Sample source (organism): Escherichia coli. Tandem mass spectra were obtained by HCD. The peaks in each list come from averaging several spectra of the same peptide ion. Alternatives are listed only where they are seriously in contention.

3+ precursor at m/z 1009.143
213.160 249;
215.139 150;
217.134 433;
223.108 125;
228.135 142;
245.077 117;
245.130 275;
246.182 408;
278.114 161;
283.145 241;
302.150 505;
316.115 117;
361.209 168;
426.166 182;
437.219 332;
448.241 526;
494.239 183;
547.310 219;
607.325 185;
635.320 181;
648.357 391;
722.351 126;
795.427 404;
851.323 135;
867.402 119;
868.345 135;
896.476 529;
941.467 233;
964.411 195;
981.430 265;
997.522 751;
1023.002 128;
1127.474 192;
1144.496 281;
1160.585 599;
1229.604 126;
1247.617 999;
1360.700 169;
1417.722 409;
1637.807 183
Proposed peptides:
1. YFDEANGALYPFGYGLSYTTFTVSDVK (very strong)
Formula: C143H197N29O44 | Share of listed intensity explained: 86% | Bonds covered: 17 of 26 | Protein match: Periplasmic beta-glucosidase (bglX, P33363) | Protein positions: 631-657 | Taxon: Escherichia coli
Interpreted peaks:
mz,ion
217.13,internal-PF-CO
245.08,internal-DE
245.13,internal-PF
246.18,y(2)
278.11,internal-GYG
283.15,a(2)
302.15,internal-PFG
316.12,internal-DEA
361.21,y(3)
426.17,b(3)
448.24,y(4)
547.31,y(5)
635.32,internal-PFGYGL
648.36,y(6)
795.43,y(7)
851.32,b(8)-NH3
868.35,b(8)
896.48,y(8)
941.47,y(17) 2+
964.41,b(9)-NH3
981.43,b(9)
997.52,y(9)
1023.00,y(18) 2+
1127.47,b(10)-NH3
1144.50,b(10)
1160.59,y(10)
1229.60,y(11)-H2O
1247.62,y(11)
1360.70,y(12)
1417.72,y(13)
1637.81,y(15)